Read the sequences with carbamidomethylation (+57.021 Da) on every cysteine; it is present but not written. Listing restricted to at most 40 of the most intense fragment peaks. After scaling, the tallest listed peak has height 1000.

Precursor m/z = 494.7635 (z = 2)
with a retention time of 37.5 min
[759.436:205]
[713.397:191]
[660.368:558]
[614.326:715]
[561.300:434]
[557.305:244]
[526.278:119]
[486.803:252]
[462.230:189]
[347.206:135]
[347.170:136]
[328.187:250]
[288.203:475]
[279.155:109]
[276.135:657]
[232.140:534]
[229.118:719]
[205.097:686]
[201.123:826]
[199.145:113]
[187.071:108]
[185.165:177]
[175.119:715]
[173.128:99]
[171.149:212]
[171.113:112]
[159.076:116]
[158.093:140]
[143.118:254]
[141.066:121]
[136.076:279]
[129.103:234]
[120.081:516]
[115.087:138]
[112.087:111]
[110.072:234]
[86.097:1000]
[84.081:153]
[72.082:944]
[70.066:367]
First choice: FGAVGPLDGR
Confidence: 99%
Lower-ranked matches: none
Mods: none
Formula: C44H69N13O13
Matched intensity: 55%
Source protein: Thiolase, lipid-transfer protein (FRAAL3848, Q0RJ24)
Organism: Frankia alni
Precursor neutral mass: 987.512 Da
Order not shown by the fragments: F1-G2, P6-L7
Ion assignments:
[759.436:205] (?)
[713.397:191] (y7)
[660.368:558] (?)
[614.326:715] (y6)
[561.300:434] (?)
[557.305:244] (y5)
[526.278:119] (?)
[486.803:252] (?)
[462.230:189] (?)
[347.206:135] (?)
[347.170:136] (y3)
[328.187:250] (?)
[288.203:475] (?)
[279.155:109] (y5^2)
[276.135:657] (b3)
[232.140:534] (y2)
[229.118:719] (?)
[205.097:686] (b2)
[201.123:826] (?)
[199.145:113] (?)
[187.071:108] (?)
[185.165:177] (?)
[175.119:715] (y1)
[173.128:99] (?)
[171.149:212] (?)
[171.113:112] (int AV)
[159.076:116] (?)
[158.093:140] (y1-17)
[143.118:254] (int AV-28)
[141.066:121] (?)
[136.076:279] (?)
[129.103:234] (?)
[120.081:516] (F immonium)
[115.087:138] (?)
[112.087:111] (R-17 immonium)
[110.072:234] (?)
[86.097:1000] (L/I immonium)
[84.081:153] (?)
[72.082:944] (V immonium)
[70.066:367] (P immonium)
Likely co-fragmented peptide: DLVVVTADR, charge 2, m/z 494.28; its peaks: b2 = 229.118; b3 = 328.187; y4 = 462.230; y5 = 561.300; y6 = 660.368; y7 = 759.436

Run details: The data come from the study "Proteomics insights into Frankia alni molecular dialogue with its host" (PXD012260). Sampled organism(s): Frankia alni ACN14a. Sample conditions: strain: ACN14a. The protease used was trypsin. The mass spectrometer was Q Exactive.